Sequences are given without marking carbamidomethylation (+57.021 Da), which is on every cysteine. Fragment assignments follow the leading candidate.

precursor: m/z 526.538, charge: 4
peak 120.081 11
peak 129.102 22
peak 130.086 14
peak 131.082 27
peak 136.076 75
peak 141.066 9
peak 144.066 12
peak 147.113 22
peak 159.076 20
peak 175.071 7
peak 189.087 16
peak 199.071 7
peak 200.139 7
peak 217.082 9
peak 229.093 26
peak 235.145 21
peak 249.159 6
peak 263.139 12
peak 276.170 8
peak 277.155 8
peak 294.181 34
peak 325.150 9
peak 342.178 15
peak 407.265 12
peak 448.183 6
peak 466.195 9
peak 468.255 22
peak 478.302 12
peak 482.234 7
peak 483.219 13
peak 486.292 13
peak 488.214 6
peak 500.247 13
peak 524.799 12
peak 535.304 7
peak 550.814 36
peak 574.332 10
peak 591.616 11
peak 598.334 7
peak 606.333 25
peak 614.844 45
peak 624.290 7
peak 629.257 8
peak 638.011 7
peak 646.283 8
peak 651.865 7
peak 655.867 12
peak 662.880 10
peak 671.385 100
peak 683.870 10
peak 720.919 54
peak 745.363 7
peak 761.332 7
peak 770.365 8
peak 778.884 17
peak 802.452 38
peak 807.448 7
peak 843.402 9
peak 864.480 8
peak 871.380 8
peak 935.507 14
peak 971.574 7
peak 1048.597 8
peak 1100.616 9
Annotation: y1 +K 147.11, y2 +F 294.18, y3 +L 407.27, y4 +A 478.30, y8 971.57, y8(2+) 486.29, y9 +E 1100.62, y9(2+) 550.81, y10(2+) +Q 614.84, y11(2+) +L 671.39, y12(2+) +V 720.92, y13(2+) +Y 802.45, y13(3+) 535.30, b2 +GT 159.08, b5 +NNL 500.25, y1-H2O 129.10, y1-NH3 130.09, y2-H2O 276.17, y2-NH3 277.16, y5-NH3 598.33, y10-NH3(2+) 606.33, b2-H2O 141.07, b5-H2O 482.23, b5-NH3 483.22, b6-NH3 646.28, a2 131.08, internal ES-CO 189.09, internal ES-H2O 199.07, internal ES 217.08, internal NN 229.09, internal YV-CO 235.15, internal YV 263.14, internal NNL 342.18, imm. F 120.08, imm. Y 136.08
Peptide candidates:
1. GTNNLYVLQESRLHALFK, 99%
Modifications: none; Calculated mass: 2102.1273 Da; Matched intensity: 74%; Neutral mass: 2102.123 Da

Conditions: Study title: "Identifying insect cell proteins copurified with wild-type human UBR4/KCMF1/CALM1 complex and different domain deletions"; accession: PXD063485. Sample origin: Trichoplusia ni. Sample details: strain: High Five cells; material: purified recombinant human UBR4/KCMF1/CALM1 complex with copurified insect proteins; extract: HisTrap affinity and size-exclusion purification. Proteins were cut into peptides with trypsin. Instrument: Orbitrap Exploris 480; fragmentation: HCD.